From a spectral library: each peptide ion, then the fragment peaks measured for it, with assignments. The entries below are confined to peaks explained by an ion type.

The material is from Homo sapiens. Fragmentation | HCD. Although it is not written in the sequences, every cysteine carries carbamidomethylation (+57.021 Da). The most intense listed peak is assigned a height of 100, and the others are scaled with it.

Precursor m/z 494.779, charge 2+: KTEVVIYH
110.072 33 immonium H
136.076 25 immonium Y
156.077 100 y1+
212.140 4 b2-H2O+
213.123 4 b2-NH3+
230.151 14 b2+
301.130 6 y2-H2O+
319.140 51 y2+
330.165 4 int TEV
342.169 3 b3-NH3+
429.233 10 int TEVV
432.224 16 y3+
458.262 6 b4+
531.292 12 y4+
540.302 4 b5-NH3+
557.333 5 b5+
630.360 11 y5+
670.413 4 b6+
759.401 21 y6+
815.464 5 b7-H2O+
833.479 18 b7+
860.451 37 y7+
Certainty: near certain

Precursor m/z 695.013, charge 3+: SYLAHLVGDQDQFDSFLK
101.072 19 immonium Q
110.072 13 immonium H
120.082 16 immonium F
129.103 13 y1-H2O+
130.087 12 y1-NH3+
136.077 10 immonium Y
147.114 18 y1+
223.109 100 a2+
244.094 8 int DQ
251.104 26 b2+
260.199 10 y2+
322.189 21 int LAH
350.137 7 int FDS
435.275 7 int LAHL
494.300 21 y4+
544.291 8 a5+
572.286 12 b5+
609.326 13 y5+
685.372 20 b6+
756.399 37 y6+
784.440 11 b7+
867.432 8 y7-NH3+
884.464 9 y7+
999.484 12 y8+
Certainty: near certain